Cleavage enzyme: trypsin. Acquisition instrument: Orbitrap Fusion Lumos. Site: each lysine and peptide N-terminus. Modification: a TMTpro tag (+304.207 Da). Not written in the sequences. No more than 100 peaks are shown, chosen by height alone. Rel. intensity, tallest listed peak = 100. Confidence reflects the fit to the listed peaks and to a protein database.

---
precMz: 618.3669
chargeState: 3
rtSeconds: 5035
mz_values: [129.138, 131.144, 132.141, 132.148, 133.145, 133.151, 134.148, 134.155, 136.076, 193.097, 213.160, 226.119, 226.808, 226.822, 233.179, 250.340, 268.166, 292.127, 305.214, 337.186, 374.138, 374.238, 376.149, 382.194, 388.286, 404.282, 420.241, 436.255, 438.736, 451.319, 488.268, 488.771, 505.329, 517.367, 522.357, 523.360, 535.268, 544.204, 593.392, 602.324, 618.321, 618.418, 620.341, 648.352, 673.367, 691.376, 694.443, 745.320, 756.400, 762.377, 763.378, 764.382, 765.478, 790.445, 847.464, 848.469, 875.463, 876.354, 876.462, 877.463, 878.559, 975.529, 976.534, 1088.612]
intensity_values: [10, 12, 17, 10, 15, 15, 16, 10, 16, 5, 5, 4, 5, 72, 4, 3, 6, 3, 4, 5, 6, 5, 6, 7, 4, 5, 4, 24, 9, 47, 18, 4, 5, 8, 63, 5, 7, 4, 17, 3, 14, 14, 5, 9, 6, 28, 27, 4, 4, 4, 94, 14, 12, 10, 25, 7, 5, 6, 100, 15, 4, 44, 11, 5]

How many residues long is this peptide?
12 residues long.

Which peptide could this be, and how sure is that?
  DDLN[+0.9840]LVLATAAK (high)

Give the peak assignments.
451.319	y1
522.357	y2
593.392	y3
694.443	y4
765.478	y5
878.559	y6
420.241	b1
535.268	b2
648.352	b3
763.378	b4
876.462	b5
975.529	b6
1088.612	b7
505.329	y2-NH3
374.238	y5-H2O²⁺
848.469	a5
213.160	int. LV
305.214	whole tag
129.138	reporter ion
131.144	reporter ion
132.141	reporter ion
132.148	reporter ion
133.145	reporter ion
133.151	reporter ion
134.148	reporter ion
134.155	reporter ion
523.360	y2 M+1
764.382	b4 M+1
877.463	b5 M+1
976.534	b6 M+1

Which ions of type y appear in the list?
y1, y2, y3, y4, y5 and y6.

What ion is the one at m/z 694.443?
Identity of m/z 694.443: y4 - the last 4 residues (TAAK), charge 1+.

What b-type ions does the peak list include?
b1, b2, b3, b4, b5, b6 and b7.

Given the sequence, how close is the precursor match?
Calc. m/z 618.3674, error -0.8 ppm.